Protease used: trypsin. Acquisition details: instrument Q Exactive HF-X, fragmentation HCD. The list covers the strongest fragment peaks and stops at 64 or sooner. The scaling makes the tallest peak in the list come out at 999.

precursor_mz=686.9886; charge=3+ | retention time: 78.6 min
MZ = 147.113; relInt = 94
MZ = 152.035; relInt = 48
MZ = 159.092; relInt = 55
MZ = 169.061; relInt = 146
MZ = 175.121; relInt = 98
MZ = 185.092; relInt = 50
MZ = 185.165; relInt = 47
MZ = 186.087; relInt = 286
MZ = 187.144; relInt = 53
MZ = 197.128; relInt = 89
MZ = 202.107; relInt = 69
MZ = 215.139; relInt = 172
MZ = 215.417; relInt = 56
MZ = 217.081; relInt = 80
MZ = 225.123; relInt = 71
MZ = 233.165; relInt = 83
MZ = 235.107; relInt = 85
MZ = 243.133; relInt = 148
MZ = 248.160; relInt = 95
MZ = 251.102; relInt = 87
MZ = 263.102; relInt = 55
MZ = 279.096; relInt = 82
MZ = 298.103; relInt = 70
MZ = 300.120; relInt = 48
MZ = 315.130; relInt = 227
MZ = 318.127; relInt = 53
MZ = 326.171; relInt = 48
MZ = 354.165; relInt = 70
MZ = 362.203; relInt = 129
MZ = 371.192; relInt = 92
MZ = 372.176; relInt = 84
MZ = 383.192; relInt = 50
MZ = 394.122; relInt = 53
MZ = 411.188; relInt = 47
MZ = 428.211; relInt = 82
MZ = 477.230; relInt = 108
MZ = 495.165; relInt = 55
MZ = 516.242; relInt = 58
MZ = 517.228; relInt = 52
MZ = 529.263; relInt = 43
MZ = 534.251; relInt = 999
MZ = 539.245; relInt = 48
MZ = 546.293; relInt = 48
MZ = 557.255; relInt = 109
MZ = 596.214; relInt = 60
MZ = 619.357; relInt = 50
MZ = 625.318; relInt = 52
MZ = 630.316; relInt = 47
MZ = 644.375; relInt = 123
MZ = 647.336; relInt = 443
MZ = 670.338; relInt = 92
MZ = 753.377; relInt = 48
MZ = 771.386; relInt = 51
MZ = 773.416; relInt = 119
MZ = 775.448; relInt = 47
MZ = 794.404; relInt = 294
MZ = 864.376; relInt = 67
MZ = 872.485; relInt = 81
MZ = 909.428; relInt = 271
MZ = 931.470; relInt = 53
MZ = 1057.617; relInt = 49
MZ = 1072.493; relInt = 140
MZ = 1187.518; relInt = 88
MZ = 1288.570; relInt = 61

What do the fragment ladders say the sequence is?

For precursor m/z 686.9886 and charge 3+: neutral mass 2057.944 Da.

With water plus a proton (19.018) as the starting point, the y ladder from the C-terminus reads:
y1 147.113: +128.095 = K
y2 248.160: +101.047 = T
y3 362.203: +114.043 = N
y4 477.230: +115.027 = D
y5 534.251: +57.021 = G
y6 647.336: +113.085 = L/I
y7 794.404: +147.068 = F
y8 909.428: +115.024 = D
y9 1072.493: +163.065 = Y
y10 1187.518: +115.025 = D
y11 1288.570: +101.052 = T
Subtract the last y ion from the whole peptide (MH+): 770.38 = an open gap

In the b series, reading runs from the N-terminus and begins at a proton (1.007):
b2 186.087: +185.080 = a gap that may be A + N, or G + Q (this step gives no order)
b3 315.130: +129.043 = E
b4 428.211: +113.081 = L/I
b5 557.255: +129.044 = E
b6 670.338: +113.083 = L/I
b7 771.386: +101.048 = T

Together the steps give {185.080}ELELTTDYDFLGDNTK, with each open stretch written as its mass. Any L could be I.

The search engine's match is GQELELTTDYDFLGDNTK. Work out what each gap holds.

185.080: GQ, 185.080 by calculation
The whole peptide comes to 2057.943 Da, against 2057.944 measured.

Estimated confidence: 99%
Peaks accounted for: 147.11 y1, 169.06 b2-NH3, 186.09 b2, 187.14 int. LT-CO, 197.13 int. LT-H2O, 215.14 int. LT, 217.08 int. TD, 225.12 int. EL-H2O, 235.11 int. DF-CO, 243.13 int. EL, 248.16 y2, 251.10 int. DY-CO, 263.10 int. DF, 279.10 int. DY, 298.10 b3-NH3, 300.12 int. TTD-H2O, 315.13 b3, 318.13 int. TTD, 354.17 int. ELE-H2O, 362.20 y3, 371.19 int. QEL, 372.18 int. ELE, 394.12 int. DYD, 411.19 b4-NH3, 428.21 b4, 477.23 y4, 516.24 y5-H2O, 517.23 y5-NH3, 529.26 a5, 534.25 y5, 539.25 b5-H2O, 557.26 b5, 647.34 y6, 670.34 b6, 753.38 b7-H2O, 771.39 b7, 794.40 y7, 909.43 y8, 1072.49 y9, 1187.52 y10, 1288.57 y11